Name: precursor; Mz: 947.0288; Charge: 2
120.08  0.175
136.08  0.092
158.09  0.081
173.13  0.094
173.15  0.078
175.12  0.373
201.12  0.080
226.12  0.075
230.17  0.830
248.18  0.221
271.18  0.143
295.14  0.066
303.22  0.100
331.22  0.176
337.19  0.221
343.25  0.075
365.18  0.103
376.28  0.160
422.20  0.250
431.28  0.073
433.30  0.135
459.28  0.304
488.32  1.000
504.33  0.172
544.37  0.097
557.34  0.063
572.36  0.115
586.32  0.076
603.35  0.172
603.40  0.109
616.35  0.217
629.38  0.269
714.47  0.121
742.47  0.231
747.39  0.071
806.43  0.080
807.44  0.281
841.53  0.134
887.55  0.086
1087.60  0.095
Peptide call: [TMT6plex]-TQLGLVMDGFNSLLR, confident
Modified residues: a TMT 6/10/11-plex tag on the N-terminus
Intensity explained: 62%
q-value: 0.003
Source protein: Phosphatidylinositol-3-phosphatase SAC1 (Sacm1l, Q9ES21)
Position in protein: 466-480
Organism: Rattus norvegicus
Measured neutral mass: 1892.043 Da
Residues whose order the peaks leave open: M7-D8, G9-N11, S12-L14
Fragment ions:
- imm(F), 120.08
- y1-NH3, 158.09
- internal SL-CO, 173.13
- y1, 175.12
- internal SL, 201.12
- tag ion, 230.17
- y2-NH3, 271.18
- a1, 303.22
- b1, 331.22
- a2, 431.28
- b2, 459.28
- y4, 488.32
- a3, 544.37
- b3, 572.36
- b4, 629.38
- a5, 714.47
- b5, 742.47
- b6, 841.53
- b8, 1087.60

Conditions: The origin of the sample is Rattus norvegicus. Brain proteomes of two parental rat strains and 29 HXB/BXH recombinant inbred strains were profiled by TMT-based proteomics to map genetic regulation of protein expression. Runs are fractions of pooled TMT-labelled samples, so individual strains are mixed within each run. The sample: material: whole brain. Enzyme used for proteolysis: trypsin. The instrument was Orbitrap Fusion, and the fragmentation method was HCD.